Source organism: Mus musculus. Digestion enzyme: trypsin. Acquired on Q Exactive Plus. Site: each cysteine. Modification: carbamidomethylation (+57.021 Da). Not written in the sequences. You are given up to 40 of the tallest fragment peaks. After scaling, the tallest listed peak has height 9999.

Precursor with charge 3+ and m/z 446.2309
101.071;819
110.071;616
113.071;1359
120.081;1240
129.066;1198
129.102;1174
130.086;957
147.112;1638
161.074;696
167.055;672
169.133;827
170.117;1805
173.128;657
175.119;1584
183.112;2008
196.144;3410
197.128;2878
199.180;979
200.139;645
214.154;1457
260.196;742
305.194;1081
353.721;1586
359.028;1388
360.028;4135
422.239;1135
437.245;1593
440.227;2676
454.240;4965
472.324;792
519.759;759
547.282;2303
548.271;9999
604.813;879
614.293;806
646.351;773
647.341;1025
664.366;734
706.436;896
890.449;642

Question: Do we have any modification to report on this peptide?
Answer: The answer is no.

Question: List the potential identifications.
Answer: QIGMGFRPSSTR
Estimated confidence: 99%
Alternative assignments: n/a

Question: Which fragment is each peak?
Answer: a1 101.071, imm F 120.081, y1 175.119, a2 214.154, p-H2O³⁺ 440.227, y8²⁺ 454.240, y9²⁺ 519.759, y5 547.282, y10²⁺ 548.271, y11²⁺ 604.813, y8-NH3 890.449